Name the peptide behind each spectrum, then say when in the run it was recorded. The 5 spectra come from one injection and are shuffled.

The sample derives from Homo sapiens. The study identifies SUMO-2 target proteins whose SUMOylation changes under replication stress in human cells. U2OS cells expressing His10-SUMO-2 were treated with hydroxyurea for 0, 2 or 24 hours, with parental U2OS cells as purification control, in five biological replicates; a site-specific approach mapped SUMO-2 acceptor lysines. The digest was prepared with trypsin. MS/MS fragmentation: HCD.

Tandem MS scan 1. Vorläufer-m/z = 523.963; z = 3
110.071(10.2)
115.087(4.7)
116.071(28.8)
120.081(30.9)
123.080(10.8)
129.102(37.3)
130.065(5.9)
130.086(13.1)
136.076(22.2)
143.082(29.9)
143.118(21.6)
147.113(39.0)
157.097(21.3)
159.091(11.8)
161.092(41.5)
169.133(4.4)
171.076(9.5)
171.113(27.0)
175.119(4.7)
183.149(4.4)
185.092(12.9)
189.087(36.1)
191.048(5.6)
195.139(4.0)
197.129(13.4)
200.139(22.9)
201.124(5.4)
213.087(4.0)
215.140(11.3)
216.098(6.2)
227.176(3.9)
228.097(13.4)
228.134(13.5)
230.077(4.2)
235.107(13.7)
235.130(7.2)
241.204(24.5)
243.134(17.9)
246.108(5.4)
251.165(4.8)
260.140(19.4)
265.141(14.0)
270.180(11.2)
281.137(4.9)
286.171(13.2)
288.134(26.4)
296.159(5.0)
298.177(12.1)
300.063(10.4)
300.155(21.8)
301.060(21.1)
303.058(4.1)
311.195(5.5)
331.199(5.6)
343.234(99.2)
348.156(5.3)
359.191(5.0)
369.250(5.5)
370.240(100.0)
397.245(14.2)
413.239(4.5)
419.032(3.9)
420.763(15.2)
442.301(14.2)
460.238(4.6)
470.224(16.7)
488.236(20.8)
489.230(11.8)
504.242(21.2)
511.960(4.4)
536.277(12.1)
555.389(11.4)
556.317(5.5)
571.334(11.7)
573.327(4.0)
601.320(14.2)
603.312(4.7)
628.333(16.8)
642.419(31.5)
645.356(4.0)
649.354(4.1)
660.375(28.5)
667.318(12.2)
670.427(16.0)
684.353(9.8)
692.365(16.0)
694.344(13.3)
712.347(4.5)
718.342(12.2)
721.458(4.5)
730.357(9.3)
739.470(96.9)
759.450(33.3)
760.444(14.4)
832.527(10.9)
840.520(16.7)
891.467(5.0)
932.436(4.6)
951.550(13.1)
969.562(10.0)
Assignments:
147.113 y1+ +K
343.234 y3+ +PV
442.301 y4+ +V
555.389 y5+ +L
642.419 y6+ +S
739.470 y7+ +P
370.240 y7++
840.520 y8+ +T
420.763 y8++
969.562 y9+ +E
189.087 b2+ +ST
246.108 b3+ +G
359.191 b4+ +L
488.236 b5+ +E
601.320 b6+ +L
730.357 b7+ +E
129.102 y1-H2O+
130.086 y1-NH3+
721.458 y7-H2O+
951.550 y9-H2O+
171.076 b2-H2O+
228.097 b3-H2O+
470.224 b5-H2O+
712.347 b7-H2O+
161.092 a2+
331.199 a4+
460.238 a5+
573.327 a6+
143.118 internal GL-CO
157.097 internal PS-CO
169.133 internal VP-CO
171.113 internal GL
185.092 internal PS
197.129 internal VP
201.124 internal SL
215.140 internal LE-CO
243.134 internal LE
298.177 internal PSL
300.155 internal GLE
397.245 internal PSLV
413.239 internal GLEL
Interpretation: STGLELETPSLVPVK (99%)
Eluted at 85.3 min

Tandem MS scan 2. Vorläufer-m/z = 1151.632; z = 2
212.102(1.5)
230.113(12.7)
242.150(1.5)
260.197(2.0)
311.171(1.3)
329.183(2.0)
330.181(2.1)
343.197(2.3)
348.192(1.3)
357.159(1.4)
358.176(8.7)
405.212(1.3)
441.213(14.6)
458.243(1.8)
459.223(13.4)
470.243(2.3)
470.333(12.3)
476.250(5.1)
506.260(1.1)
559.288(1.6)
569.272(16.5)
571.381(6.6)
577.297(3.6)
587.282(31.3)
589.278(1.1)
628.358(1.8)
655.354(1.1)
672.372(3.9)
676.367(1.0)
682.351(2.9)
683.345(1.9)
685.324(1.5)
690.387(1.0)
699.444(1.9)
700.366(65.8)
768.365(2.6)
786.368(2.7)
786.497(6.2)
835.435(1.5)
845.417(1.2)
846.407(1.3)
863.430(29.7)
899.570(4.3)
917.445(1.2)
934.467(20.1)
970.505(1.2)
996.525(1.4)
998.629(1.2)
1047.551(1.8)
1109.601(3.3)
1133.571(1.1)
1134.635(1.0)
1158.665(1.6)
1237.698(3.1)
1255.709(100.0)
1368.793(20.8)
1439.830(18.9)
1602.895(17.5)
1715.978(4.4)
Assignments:
260.197 y2+ +LK
470.333 y4+ +PL
571.381 y5+ +T
699.444 y6+ +Q
998.629 y9+ +VLS
1158.665 y10+ +C[Carbamidomethyl]
1255.709 y11+ +P
628.358 y11++
1368.793 y12+ +L
1439.830 y13+ +A
1602.895 y14+ +Y
1715.978 y15+ +L
358.176 b3+ +[Gln->pyro-Glu]-QFV
459.223 b4+ +T
587.282 b5+ +Q
700.366 b6+ +L
863.430 b7+ +Y
934.467 b8+ +A
1047.551 b9+ +L
1237.698 y11-H2O+
441.213 b4-H2O+
569.272 b5-H2O+
682.351 b6-H2O+
683.345 b6-NH3+
845.417 b7-H2O+
846.407 b7-NH3+
917.445 b8-NH3+
330.181 a3+
559.288 a5+
672.372 a6+
835.435 a7+
212.102 internal TQ-H2O
230.113 internal TQ
242.150 internal QL
311.171 internal VTQ-H2O
329.183 internal VTQ
343.197 internal TQL
348.192 internal FVT
357.159 internal PC[Carbamidomethyl]V
405.212 internal QLY
470.243 internal LPC[Carbamidomethyl]V
476.250 internal FVTQ
506.260 internal TQLY
Interpretation: [Gln->pyro-Glu]-QFVTQLYALPC[Carbamidomethyl]VLSQTPLLK (99%)
Eluted at 110.4 min

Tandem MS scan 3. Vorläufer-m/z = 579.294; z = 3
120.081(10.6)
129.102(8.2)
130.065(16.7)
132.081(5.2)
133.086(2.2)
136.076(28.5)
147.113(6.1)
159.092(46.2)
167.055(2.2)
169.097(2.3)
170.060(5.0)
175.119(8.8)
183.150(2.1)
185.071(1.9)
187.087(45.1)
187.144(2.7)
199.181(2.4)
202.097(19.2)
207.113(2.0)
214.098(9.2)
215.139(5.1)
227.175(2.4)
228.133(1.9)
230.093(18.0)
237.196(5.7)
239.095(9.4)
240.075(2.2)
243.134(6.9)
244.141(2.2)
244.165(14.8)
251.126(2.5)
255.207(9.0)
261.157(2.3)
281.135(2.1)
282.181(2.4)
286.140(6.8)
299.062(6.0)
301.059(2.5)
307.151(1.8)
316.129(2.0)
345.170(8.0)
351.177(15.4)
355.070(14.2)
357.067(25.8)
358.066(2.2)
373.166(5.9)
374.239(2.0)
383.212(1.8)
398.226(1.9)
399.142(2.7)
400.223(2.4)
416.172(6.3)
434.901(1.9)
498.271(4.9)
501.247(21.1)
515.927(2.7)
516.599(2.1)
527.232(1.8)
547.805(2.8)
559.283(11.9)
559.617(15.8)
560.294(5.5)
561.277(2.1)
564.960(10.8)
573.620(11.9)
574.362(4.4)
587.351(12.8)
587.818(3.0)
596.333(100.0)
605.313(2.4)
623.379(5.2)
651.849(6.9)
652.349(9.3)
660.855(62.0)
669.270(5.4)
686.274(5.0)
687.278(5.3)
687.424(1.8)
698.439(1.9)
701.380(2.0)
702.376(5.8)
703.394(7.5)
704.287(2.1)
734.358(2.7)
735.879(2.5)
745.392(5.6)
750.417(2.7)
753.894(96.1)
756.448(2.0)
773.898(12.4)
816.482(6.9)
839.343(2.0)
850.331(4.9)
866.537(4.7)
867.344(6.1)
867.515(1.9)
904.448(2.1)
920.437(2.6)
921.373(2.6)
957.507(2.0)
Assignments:
175.119 y1+ +R
587.351 y5+
702.376 y6+ +D
498.271 y8++ +RH
547.805 y9++ +V
596.333 y10++ +P
660.855 y11++ +E
753.894 y12++ +W
230.093 b1+ +[Carbamyl]-W
416.172 b2+ +W
587.818 y10-NH3++
651.849 y11-H2O++
202.097 a1+
573.620 precursor-NH3+++
199.181 internal LL-CO
215.139 internal EL-CO
227.175 internal LL
243.134 internal EL
316.129 internal WE
605.313 internal PVRHD
159.092 Imm-W
652.349 y11-H2O++ M+1
Interpretation: [Carbamyl]-WWEPVRHDGELLR (99%)
Eluted at 88.4 min

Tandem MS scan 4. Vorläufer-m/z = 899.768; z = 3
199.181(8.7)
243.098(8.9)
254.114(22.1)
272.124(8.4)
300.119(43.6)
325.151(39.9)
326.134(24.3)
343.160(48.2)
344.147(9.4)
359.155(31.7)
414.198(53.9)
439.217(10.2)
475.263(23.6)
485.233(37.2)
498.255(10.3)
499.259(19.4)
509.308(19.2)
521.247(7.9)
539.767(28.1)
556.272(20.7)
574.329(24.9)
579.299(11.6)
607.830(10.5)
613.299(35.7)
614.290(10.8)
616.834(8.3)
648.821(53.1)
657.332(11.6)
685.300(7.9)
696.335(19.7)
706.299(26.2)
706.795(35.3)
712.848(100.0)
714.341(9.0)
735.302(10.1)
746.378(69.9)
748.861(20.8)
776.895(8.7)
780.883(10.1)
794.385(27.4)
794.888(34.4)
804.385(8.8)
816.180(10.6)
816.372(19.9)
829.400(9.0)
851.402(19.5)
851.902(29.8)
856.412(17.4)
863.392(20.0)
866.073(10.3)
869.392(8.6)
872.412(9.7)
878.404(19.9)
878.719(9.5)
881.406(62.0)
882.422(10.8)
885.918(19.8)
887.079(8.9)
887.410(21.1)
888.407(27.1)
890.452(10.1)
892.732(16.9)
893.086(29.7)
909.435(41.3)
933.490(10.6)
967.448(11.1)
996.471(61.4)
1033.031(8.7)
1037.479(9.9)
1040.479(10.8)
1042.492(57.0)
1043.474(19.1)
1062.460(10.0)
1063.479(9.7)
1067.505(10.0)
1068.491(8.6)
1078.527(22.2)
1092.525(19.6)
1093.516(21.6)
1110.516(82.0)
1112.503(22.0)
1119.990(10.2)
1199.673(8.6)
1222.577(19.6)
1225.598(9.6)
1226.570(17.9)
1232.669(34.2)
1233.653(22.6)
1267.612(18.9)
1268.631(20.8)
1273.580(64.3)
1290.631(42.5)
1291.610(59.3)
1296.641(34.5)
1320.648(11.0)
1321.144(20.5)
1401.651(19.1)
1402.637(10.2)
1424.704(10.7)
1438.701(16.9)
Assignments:
475.263 y5+
574.329 y6+ +V
746.378 y8+ +GD
909.435 y9+ +Y
996.471 y10+ +S
1110.516 y11+ +N
1273.580 y12+ +Y
1401.651 y13+ +Q
1291.610 y24++
579.299 b5+
1078.527 b10+
539.767 b10++
1225.598 b11+ +F
613.299 b11++
1296.641 b12+ +A
648.821 b12++
1424.704 b13+ +Q
712.848 b13++
794.385 b14++ +Y
851.402 b15++ +N
1062.460 b19++
885.918 b16-H2O++
967.448 b17-H2O++
1268.631 a12+
272.124 internal GDV
359.155 internal GDVS
794.888 b14++ M+1
851.902 b15++ M+1
Interpretation: N[Deamidated]GLHRPVSTDFAQYNSYGDVSGGVR (90%)
Eluted at 67.6 min

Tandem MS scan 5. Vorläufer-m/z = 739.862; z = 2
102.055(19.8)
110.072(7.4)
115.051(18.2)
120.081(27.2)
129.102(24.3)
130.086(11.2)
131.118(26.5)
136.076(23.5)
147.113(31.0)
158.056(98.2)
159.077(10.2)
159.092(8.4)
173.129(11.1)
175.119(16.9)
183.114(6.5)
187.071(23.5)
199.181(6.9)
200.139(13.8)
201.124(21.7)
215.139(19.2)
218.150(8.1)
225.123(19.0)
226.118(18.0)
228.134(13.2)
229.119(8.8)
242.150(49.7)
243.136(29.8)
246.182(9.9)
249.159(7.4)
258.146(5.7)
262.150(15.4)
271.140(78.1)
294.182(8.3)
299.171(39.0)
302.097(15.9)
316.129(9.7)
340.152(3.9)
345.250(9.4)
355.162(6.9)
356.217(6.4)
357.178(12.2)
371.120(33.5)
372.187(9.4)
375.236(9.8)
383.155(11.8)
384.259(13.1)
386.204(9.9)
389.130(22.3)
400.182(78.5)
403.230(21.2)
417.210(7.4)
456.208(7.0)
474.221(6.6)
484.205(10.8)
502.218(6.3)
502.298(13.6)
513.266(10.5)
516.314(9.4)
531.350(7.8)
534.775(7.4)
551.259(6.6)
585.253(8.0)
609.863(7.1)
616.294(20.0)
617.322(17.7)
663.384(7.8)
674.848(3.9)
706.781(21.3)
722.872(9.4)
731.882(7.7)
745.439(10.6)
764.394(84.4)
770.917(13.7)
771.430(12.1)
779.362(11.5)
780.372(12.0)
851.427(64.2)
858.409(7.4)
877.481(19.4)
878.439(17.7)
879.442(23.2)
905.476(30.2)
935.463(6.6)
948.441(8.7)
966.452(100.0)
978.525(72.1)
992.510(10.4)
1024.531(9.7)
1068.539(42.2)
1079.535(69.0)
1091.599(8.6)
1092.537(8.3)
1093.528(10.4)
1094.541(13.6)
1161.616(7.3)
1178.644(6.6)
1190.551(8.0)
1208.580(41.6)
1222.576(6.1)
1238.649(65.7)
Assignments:
175.119 y1+ +R
262.150 y2+ +S
375.236 y3+ +I
764.394 y6+ +PYE
851.427 y7+ +S
966.452 y8+ +D
1079.535 y9+ +I
1208.580 y10+ +E
158.056 b1+ +[Carbamyl]-N
271.140 b2+ +I
400.182 b3+ +E
513.266 b4+ +I
417.210 y7-H2O++
948.441 y8-H2O+
383.155 b3-NH3+
372.187 a3+
356.217 internal IEI
102.055 Imm-E
136.076 Imm-Y
Interpretation: [Carbamyl]-NIEIDSPYEISR (99%)
Another precursor seems to contribute: LQGLYC[Carbamidomethyl]DVSVVVK (2+), giving y1+ 147.113, b2+ 242.150, y2+ 246.182, b3+ 299.171, y3+ 345.250, y5+ 531.350, y8+ 905.476, y9+ 1068.539, y11+ 1238.649
Eluted at 78.8 min